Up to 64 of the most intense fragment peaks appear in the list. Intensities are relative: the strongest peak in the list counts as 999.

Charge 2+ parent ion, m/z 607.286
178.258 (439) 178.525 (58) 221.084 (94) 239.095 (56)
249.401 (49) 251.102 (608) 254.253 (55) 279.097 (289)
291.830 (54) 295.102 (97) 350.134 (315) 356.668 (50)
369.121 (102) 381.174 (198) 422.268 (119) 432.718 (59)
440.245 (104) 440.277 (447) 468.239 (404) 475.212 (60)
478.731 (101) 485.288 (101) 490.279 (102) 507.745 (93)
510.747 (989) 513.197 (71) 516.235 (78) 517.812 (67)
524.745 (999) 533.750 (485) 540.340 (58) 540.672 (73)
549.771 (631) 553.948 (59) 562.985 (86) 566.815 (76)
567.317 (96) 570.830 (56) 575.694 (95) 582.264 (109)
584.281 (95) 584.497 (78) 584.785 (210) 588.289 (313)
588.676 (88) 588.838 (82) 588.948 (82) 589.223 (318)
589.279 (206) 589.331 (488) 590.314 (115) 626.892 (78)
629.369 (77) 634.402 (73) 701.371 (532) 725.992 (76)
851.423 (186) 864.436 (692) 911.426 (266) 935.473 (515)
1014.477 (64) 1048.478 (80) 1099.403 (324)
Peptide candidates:
* DYAYLREHF: 99%
Mods: none | Formula: C57H76N14O16 | Theoretical neutral mass: 1212.5564 Da | Bond coverage: 7 of 8 | Species: Homo sapiens | Precursor neutral mass: 1212.557 Da | Residues whose order the peaks leave open: R6-E7
Identified fragments:
178.258 (439)(n/a) 178.525 (58)(n/a) 221.084 (94)(n/a) 239.095 (56)(n/a)
249.401 (49)(n/a) 251.102 (608)(a(2)) 254.253 (55)(n/a) 279.097 (289)(b(2))
291.830 (54)(n/a) 295.102 (97)(n/a) 350.134 (315)(b(3)) 356.668 (50)(n/a)
369.121 (102)(n/a) 381.174 (198)(n/a) 422.268 (119)(n/a) 432.718 (59)(y(6)++)
440.245 (104)(n/a) 440.277 (447)(n/a) 468.239 (404)(y(7)++) 475.212 (60)(n/a)
478.731 (101)(n/a) 485.288 (101)(n/a) 490.279 (102)(n/a) 507.745 (93)(n/a)
510.747 (989)(n/a) 513.197 (71)(b(4)) 516.235 (78)(b(8)-NH3++) 517.812 (67)(n/a)
524.745 (999)(b(8)++) 533.750 (485)(n/a) 540.340 (58)(n/a) 540.672 (73)(n/a)
549.771 (631)(y(8)++) 553.948 (59)(n/a) 562.985 (86)(n/a) 566.815 (76)(n/a)
567.317 (96)(n/a) 570.830 (56)(n/a) 575.694 (95)(n/a) 582.264 (109)(n/a)
584.281 (95)(n/a) 584.497 (78)(n/a) 584.785 (210)(n/a) 588.289 (313)(y(4))
588.676 (88)(n/a) 588.838 (82)(n/a) 588.948 (82)(n/a) 589.223 (318)(n/a)
589.279 (206)(n/a) 589.331 (488)(n/a) 590.314 (115)(n/a) 626.892 (78)(n/a)
629.369 (77)(n/a) 634.402 (73)(n/a) 701.371 (532)(y(5)) 725.992 (76)(n/a)
851.423 (186)(n/a) 864.436 (692)(y(6)) 911.426 (266)(b(7)) 935.473 (515)(y(7))
1014.477 (64)(n/a) 1048.478 (80)(b(8)) 1099.403 (324)(n/a)

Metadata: Organism of origin: Homo sapiens. Sample details: material: brain tumor tissue; clinical group: medulloblastoma; extract: HLA class I immunoprecipitation (W6/32). The workflow contained no protease digestion step. The measurements used Orbitrap Fusion Lumos as the mass spectrometer and CID for fragmentation.